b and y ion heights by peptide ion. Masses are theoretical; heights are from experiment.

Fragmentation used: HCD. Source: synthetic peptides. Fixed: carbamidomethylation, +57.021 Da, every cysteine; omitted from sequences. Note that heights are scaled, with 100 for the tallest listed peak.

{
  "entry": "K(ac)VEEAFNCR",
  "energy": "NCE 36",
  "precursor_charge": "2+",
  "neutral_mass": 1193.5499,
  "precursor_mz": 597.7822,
  "productMz": [175.119, 270.181, 335.150, 399.224, 449.193, 528.266, 596.261, 667.298, 796.341, 925.383, 1024.452],
  "intensity": [8, 17, 6, 8, 9, 1, 16, 33, 30, 100, 24],
  "assignment": ["y1", "b2", "y2", "b3", "y3", "b4", "y4", "y5", "y6", "y7", "y8"]
}

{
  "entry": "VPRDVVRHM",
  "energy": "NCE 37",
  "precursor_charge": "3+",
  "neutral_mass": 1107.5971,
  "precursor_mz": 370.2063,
  "productMz": [150.058, 197.128, 234.632, 287.117, 353.230, 411.751, 443.218, 456.745, 468.257, 505.272, 542.287, 567.325, 641.355, 666.393, 756.382],
  "intensity": [13, 2, 5, 33, 4, 5, 15, 7, 25, 100, 15, 26, 13, 4, 25],
  "assignment": ["y1", "b2", "b4 2+", "y2", "b3", "b7 2+", "y3", "y7 2+", "b4", "y8 2+", "y4", "b5", "y5", "b6", "y6"]
}

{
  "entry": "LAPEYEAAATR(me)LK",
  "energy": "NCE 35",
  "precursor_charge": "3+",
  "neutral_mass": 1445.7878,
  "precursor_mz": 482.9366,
  "productMz": [147.113, 185.128, 260.197, 266.184, 301.703, 337.221, 372.740, 430.314, 437.261, 518.793, 531.361, 583.314, 602.398, 631.841, 673.436, 744.473, 873.515, 1036.579, 1165.621],
  "intensity": [9, 35, 3, 3, 12, 11, 14, 13, 5, 24, 60, 11, 100, 27, 83, 97, 67, 65, 27],
  "assignment": ["y1", "b2", "y2", "y4 2+", "y5 2+", "y6 2+", "y7 2+", "y3", "y8 2+", "y9 2+", "y4", "y10 2+", "y5", "y11 2+", "y6", "y7", "y8", "y9", "y10"]
}

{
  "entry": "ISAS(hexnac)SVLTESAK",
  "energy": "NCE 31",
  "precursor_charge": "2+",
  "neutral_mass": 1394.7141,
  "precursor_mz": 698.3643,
  "productMz": [147.113, 201.123, 218.150, 272.160, 305.182, 434.225, 535.272, 648.356, 747.425, 834.457, 1195.605],
  "intensity": [5, 41, 4, 4, 21, 26, 76, 100, 38, 51, 4],
  "assignment": ["y1", "b2", "y2", "b3", "y3", "y4", "y5", "y6", "y7", "y8", "y10"]
}

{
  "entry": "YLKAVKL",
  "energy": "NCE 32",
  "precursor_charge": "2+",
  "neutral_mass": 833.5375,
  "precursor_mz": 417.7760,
  "productMz": [132.102, 260.197, 277.155, 279.702, 336.244, 359.265, 405.250, 430.302, 476.287, 558.397, 575.355, 671.481],
  "intensity": [30, 68, 21, 9, 11, 20, 7, 34, 41, 100, 26, 29],
  "assignment": ["y1", "y2", "b2", "y5 2+", "y6 2+", "y3", "b3", "y4", "b4", "y5", "b5", "y6"]
}

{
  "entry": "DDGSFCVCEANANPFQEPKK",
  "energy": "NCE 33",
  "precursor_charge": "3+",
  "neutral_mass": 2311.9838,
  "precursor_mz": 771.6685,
  "productMz": [147.113, 231.061, 288.083, 372.261, 375.115, 437.245, 501.303, 629.362, 686.846, 766.862, 776.430, 816.396, 873.483, 896.411, 969.945, 987.526, 1041.972, 1058.563, 1172.606, 1243.643, 1372.686, 1532.716],
  "intensity": [20, 65, 25, 42, 14, 23, 15, 17, 3, 10, 12, 10, 100, 18, 4, 28, 9, 22, 23, 17, 14, 5],
  "assignment": ["y1", "b2", "b3", "y3", "b4", "y7 2+", "y4", "y5", "y12 2+", "y13 2+", "y6", "y14 2+", "y7", "y15 2+", "y16 2+", "y8", "y18 2+", "y9", "y10", "y11", "y12", "y13"]
}

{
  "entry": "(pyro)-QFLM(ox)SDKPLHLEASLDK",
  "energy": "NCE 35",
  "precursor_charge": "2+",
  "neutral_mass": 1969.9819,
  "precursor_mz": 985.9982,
  "productMz": [147.113, 259.108, 262.140, 372.192, 375.224, 456.743, 462.256, 519.227, 533.293, 561.811, 598.792, 606.259, 625.859, 655.334, 662.336, 683.372, 719.855, 721.286, 726.888, 755.374, 775.420, 800.406, 912.479, 1025.563, 1059.518, 1122.615, 1196.577, 1250.710, 1309.661, 1365.737, 1452.769],
  "intensity": [37, 5, 76, 100, 28, 2, 36, 26, 34, 3, 8, 2, 8, 2, 32, 2, 2, 3, 3, 3, 19, 1, 17, 4, 4, 33, 3, 5, 2, 3, 3],
  "assignment": ["y1", "b2", "y2", "b3", "y3", "y8 2+", "y4", "b4", "y5", "y10 2+", "b10 2+", "b5", "y11 2+", "b11 2+", "y6", "y12 2+", "b12 2+", "b6", "y13 2+", "b13 2+", "y7", "y14 2+", "y8", "y9", "b9", "y10", "b10", "y11", "b11", "y12", "y13"]
}

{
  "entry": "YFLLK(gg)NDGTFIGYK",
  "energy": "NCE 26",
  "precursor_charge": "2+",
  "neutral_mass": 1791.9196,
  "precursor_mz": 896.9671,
  "productMz": [147.113, 310.176, 311.139, 367.198, 424.223, 480.282, 537.307, 627.350, 628.817, 685.359, 741.901, 779.445, 785.419, 815.435, 893.488, 900.446, 1008.515, 1014.489, 1166.584, 1256.627, 1313.652, 1369.711, 1426.737, 1482.795, 1646.821],
  "intensity": [13, 12, 87, 73, 74, 23, 13, 13, 26, 56, 92, 46, 31, 19, 11, 27, 13, 100, 5, 82, 8, 44, 20, 17, 3],
  "assignment": ["y1", "y2", "b2", "y3", "b3", "y4", "b4", "y5", "y10 2+", "y11 2+", "y12 2+", "b5", "y7", "y13 2+", "b6", "y8", "b7", "y9", "b9", "y10", "b10", "y11", "b11", "y12", "b13"]
}

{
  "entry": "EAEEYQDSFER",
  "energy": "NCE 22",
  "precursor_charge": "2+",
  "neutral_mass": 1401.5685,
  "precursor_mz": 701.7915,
  "productMz": [175.119, 201.087, 304.162, 330.130, 391.177, 451.230, 459.172, 472.709, 537.230, 538.262, 601.752, 622.235, 637.270, 653.289, 750.294, 781.348, 865.321, 944.411, 952.353, 1073.453, 1099.422, 1202.496, 1228.464],
  "intensity": [15, 21, 18, 21, 2, 18, 20, 12, 8, 33, 21, 14, 5, 81, 7, 100, 4, 92, 2, 43, 1, 22, 2],
  "assignment": ["y1", "b2", "y2", "b3", "y6 2+", "y3", "b4", "y7 2+", "y8 2+", "y4", "y9 2+", "b5", "y10 2+", "y5", "b6", "y6", "b7", "y7", "b8", "y8", "b9", "y9", "b10"]
}

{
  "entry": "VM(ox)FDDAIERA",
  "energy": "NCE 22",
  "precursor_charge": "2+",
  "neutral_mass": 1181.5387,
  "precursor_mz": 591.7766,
  "productMz": [246.156, 247.111, 375.199, 394.180, 488.283, 509.206, 542.242, 547.253, 559.320, 624.233, 674.347, 695.271, 789.374, 808.355, 936.442, 1083.478],
  "intensity": [4, 38, 9, 7, 6, 4, 24, 11, 7, 4, 8, 3, 16, 2, 100, 4],
  "assignment": ["y2", "b2", "y3", "b3", "y4", "b4", "y9 2+", "b9 2+", "y5", "b5", "y6", "b6", "y7", "b7", "y8", "y9"]
}

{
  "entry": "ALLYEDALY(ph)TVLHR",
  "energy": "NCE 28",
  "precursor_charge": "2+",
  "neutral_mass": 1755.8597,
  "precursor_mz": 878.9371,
  "productMz": [175.119, 185.128, 298.213, 312.178, 425.262, 625.378, 648.803, 730.334, 776.383, 786.877, 868.408, 981.492, 1052.529, 1167.556, 1296.598, 1459.662, 1572.746],
  "intensity": [24, 58, 73, 33, 21, 34, 24, 90, 14, 91, 79, 54, 53, 100, 70, 50, 8],
  "assignment": ["y1", "b2", "b3", "y2", "y3", "y5", "y10 2+", "y11 2+", "b7", "y12 2+", "y6", "y7", "y8", "y9", "y10", "y11", "y12"]
}

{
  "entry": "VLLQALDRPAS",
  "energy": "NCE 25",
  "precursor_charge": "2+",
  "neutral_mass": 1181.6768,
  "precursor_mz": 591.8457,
  "productMz": [106.050, 213.160, 274.140, 326.244, 429.227, 430.241, 454.302, 455.279, 485.769, 503.806, 525.340, 539.324, 542.311, 545.268, 638.424, 658.352, 729.389, 753.451, 857.448, 909.552, 970.532, 1083.616],
  "intensity": [1, 100, 21, 28, 17, 13, 15, 6, 64, 2, 17, 9, 7, 36, 5, 46, 81, 2, 50, 13, 40, 4],
  "assignment": ["y1", "b2", "y3", "b3", "y8 2+", "y4", "b4", "b8 2+", "y9 2+", "b9 2+", "b5", "b10 2+", "y10 2+", "y5", "b6", "y6", "y7", "b7", "y8", "b8", "y9", "y10"]
}

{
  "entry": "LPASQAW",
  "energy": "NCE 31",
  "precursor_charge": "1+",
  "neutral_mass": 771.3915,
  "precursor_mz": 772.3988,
  "productMz": [205.097, 211.144, 276.134, 282.181, 369.213, 404.193, 491.225, 497.272, 568.309, 659.315],
  "intensity": [37, 73, 48, 56, 49, 13, 17, 92, 82, 100],
  "assignment": ["y1", "b2", "y2", "b3", "b4", "y3", "y4", "b5", "b6", "y6"]
}

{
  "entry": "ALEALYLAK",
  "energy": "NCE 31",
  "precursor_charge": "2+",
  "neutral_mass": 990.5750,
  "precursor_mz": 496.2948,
  "productMz": [147.113, 185.128, 218.150, 304.194, 314.171, 331.234, 385.208, 460.776, 494.297, 498.292, 607.381, 661.356, 678.419, 807.461, 920.545],
  "intensity": [32, 75, 22, 1, 31, 29, 7, 4, 30, 2, 20, 5, 53, 100, 3],
  "assignment": ["y1", "b2", "y2", "y5 2+", "b3", "y3", "b4", "y8 2+", "y4", "b5", "y5", "b6", "y6", "y7", "y8"]
}